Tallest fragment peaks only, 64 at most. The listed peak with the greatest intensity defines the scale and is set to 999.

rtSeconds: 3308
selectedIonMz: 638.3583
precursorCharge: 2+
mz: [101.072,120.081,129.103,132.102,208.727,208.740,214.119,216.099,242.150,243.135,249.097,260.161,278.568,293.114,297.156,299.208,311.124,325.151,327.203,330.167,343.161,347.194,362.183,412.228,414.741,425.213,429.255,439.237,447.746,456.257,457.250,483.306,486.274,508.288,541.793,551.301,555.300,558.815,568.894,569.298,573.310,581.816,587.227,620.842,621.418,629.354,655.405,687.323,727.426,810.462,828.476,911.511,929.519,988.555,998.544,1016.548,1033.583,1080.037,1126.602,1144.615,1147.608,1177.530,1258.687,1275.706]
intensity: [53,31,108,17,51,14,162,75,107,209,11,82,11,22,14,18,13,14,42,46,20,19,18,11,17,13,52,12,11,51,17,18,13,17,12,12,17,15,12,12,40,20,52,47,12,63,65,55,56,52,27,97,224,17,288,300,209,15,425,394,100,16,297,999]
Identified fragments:
y1 +L	132.102
y2 +Q	260.161
y3 +S	347.194
y10	1147.608
b4	483.306
b6 +PF	727.426
b7 +T	828.476
b7 2+	414.741
b8 +T	929.519
b9 +S	1016.548
b10 +Q	1144.615
y2-H2O	242.150
y2-NH3	243.135
y3-NH3	330.167
b7-H2O	810.462
b8-H2O	911.511
b8-H2O 2+	456.257
b9-H2O	998.544
b10-H2O	1126.602
a9	988.555
prec-H2O 2+	629.354
prec	1275.706
internal SQ	216.099
imm Q	101.072
imm F	120.081
Candidates:
* KPRTPFTTSQL 0.99
Modifications: none
Molecular formula: C57H94N16O17
Monoisotopic mass: 1274.6983 Da
Precursor error: +2.9 ppm
Matched intensity: 71%
Bond coverage: 7 of 10
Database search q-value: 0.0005
Organism: Homo sapiens
Neutral mass: 1274.702 Da
Residues the ladder does not order: P2-T4, P5-F6

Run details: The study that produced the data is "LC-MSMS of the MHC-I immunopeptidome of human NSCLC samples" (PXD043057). Taxon: Homo sapiens. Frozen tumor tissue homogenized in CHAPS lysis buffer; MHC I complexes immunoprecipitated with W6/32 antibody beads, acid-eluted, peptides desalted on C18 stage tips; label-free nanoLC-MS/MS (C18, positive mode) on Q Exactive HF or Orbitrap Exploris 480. Sample conditions: material: lung tumor tissue; clinical group: non-small cell lung carcinoma; extract: MHC class I immunoprecipitation (W6/32), eluted peptides. Digestion: none; peptides measured without protease treatment.